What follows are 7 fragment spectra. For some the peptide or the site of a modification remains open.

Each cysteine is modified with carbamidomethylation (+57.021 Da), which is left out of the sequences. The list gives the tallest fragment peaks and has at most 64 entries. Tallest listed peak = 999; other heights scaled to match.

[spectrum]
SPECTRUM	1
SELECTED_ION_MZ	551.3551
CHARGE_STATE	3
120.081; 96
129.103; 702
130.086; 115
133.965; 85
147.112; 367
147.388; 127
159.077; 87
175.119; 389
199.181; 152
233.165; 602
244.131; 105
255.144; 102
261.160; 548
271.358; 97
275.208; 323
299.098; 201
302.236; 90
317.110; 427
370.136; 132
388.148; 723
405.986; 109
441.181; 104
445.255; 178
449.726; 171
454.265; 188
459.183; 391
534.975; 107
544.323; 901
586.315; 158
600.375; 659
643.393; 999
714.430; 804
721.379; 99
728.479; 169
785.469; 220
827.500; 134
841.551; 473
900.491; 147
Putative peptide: unidentified

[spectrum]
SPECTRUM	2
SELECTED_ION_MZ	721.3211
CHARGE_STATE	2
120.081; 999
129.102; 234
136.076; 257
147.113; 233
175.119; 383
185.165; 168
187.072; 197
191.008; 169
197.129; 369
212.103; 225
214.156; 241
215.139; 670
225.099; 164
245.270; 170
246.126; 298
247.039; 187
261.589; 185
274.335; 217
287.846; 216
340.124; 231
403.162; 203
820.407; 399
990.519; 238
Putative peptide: unknown

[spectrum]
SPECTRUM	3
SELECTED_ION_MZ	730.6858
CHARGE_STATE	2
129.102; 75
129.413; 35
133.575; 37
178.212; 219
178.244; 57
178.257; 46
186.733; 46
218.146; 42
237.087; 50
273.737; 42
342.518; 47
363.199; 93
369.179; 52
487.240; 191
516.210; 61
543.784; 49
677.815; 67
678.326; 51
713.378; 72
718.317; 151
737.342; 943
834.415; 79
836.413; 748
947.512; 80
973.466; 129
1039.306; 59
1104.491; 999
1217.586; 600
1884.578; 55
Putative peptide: no confident match

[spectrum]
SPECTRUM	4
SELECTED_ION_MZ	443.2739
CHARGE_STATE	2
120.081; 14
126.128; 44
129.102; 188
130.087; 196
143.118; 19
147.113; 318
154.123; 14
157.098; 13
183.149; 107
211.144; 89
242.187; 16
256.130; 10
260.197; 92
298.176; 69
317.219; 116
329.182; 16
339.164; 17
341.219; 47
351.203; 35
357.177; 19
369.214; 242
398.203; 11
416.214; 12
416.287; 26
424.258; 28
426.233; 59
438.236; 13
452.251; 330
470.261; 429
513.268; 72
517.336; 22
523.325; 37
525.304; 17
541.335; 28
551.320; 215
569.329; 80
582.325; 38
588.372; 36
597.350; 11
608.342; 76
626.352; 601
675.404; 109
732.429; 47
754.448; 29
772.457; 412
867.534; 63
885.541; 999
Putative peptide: IPASKELK (prob. 65%)
Fragment assignments: 147.11 [y1], 260.20 [y2], 517.34 [y4], 675.40 [y6], 772.46 [y7], 211.14 [b2], 369.21 [b4], 626.35 [b6], 129.10 [y1-H2O], 130.09 [y1-NH3], 242.19 [y2-H2O], 754.45 [y7-H2O], 351.20 [b4-H2O], 608.34 [b6-H2O], 183.15 [a2], 341.22 [a4], 885.54 [parent], 256.13 [int. PAS], 416.21 [int. ASKE], 513.27 [int. PASKE]

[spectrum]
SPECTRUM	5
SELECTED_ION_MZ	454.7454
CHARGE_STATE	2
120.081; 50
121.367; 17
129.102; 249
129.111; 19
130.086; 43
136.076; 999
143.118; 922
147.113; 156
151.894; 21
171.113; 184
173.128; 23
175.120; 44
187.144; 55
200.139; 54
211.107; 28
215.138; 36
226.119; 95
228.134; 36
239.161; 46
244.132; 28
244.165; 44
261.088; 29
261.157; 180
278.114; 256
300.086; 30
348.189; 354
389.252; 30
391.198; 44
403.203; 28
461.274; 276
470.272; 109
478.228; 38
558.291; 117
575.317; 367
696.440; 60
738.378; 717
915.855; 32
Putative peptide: GLYNISNK (prob. 98%)
Molecular formula: C40H65N11O13
Calculated monoisotopic mass: 907.4763 Da
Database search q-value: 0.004
Protein's organism: Trichoplusia ni
Order not fixed by the main ion series: G1-L2
Fragment assignments: 147.11 [y1], 261.16 [y2], 348.19 [y3], 461.27 [y4], 575.32 [y5], 738.38 [y6], 171.11 [b2], 129.10 [y1-H2O], 130.09 [y1-NH3], 244.13 [y2-NH3], 558.29 [y5-NH3], 143.12 [a2], 200.14 [int. NI-CO], 228.13 [int. NI], 278.11 [int. YN], 391.20 [int. LYN], 478.23 [int. YNIS], 136.08 [immonium Y]

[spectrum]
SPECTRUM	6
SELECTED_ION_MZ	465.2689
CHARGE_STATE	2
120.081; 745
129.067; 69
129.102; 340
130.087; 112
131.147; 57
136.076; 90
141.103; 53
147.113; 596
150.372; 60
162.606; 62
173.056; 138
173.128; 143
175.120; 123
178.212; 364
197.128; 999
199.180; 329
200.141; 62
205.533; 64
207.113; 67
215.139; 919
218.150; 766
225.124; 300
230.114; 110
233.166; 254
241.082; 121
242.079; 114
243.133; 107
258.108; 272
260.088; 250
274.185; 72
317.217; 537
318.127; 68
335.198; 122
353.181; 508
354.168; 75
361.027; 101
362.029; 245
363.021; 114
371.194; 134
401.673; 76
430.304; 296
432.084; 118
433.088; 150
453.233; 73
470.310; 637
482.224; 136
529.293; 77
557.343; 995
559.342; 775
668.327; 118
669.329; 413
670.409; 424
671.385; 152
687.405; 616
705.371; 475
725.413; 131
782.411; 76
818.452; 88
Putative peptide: ELQEIVAK (prob. 95%)
Molecular formula: C41H72N10O14
Calculated monoisotopic mass: 928.5229 Da
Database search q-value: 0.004
Order not fixed by the main ion series: E1-L2
Fragment assignments: 147.11 [y1], 218.15 [y2], 317.22 [y3], 430.30 [y4], 559.34 [y5], 687.41 [y6], 243.13 [b2], 371.19 [b3], 129.10 [y1-H2O], 130.09 [y1-NH3], 200.14 [y2-H2O], 335.20 [y6-H2O 2+], 225.12 [b2-H2O], 353.18 [b3-H2O], 354.17 [b3-NH3], 482.22 [b4-H2O], 215.14 [a2]

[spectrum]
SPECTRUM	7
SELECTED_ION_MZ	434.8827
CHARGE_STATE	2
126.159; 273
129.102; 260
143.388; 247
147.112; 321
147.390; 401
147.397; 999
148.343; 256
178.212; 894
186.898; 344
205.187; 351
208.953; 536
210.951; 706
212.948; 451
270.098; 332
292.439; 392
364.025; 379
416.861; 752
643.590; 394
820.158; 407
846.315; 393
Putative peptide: no peptide assigned

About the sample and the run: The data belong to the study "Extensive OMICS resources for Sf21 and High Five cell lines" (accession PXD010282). The study covers Spodoptera frugiperda and Trichoplusia ni. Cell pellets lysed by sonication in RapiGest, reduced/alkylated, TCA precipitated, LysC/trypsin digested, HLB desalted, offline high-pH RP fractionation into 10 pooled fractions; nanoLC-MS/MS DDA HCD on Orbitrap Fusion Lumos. Proteolytic enzyme: trypsin. The software merged each recognised isotope cluster into one peak at charge 1.